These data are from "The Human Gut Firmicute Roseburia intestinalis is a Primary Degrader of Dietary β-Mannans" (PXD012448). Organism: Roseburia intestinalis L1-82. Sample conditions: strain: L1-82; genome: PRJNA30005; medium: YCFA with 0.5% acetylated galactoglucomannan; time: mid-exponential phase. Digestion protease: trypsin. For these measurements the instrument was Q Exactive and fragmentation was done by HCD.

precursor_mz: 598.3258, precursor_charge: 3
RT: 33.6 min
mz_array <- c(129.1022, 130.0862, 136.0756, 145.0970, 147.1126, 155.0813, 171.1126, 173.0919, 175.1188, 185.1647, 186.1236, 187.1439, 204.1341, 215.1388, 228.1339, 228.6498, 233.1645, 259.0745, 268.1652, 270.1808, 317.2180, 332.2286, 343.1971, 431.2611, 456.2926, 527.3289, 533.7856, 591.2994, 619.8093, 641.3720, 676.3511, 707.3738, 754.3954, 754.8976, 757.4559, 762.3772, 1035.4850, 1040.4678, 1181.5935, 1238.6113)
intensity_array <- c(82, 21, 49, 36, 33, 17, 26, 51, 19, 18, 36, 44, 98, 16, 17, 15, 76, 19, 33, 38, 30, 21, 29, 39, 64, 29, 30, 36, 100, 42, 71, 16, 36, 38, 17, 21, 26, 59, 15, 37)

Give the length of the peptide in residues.
18 amino acid residues.

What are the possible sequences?
ATIGVIGN(+0.98)GDHNLVNIGK
Assignment confidence: near certain
Runners-up: none

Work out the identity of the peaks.
y1-18 at 129.1022 | y1-17 at 130.0862 | a2 at 145.0970 | y1 at 147.1126 | b2-18 at 155.0813 | int IG at 171.1126 | b2 at 173.0919 | y2-18 at 186.1236 | int TI-28 at 187.1439 | y2 at 204.1341 | int TI at 215.1388 | int NL at 228.1339 | b3-18 at 268.1652 | int IGV at 270.1808 | y3 at 317.2180 | b4 at 343.1971 | y4 at 431.2611 | y10^2 at 533.7856 | y11^2 at 591.2994 | y12^2 at 619.8093 | y13^2 at 676.3511 | y15^2 at 754.3954 | y15^2 iso1 at 754.8976 | y7 at 757.4559 | y11 at 1181.5935 | y12 at 1238.6113

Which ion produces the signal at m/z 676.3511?
m/z 676.3511 = y13^2; the last 13 residues (IGNGDHNLVNIGK), charge 2+.

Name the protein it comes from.
Large ribosomal subunit protein uL2 (rplB, A0AAQ2UFK4), residues 191 to 208.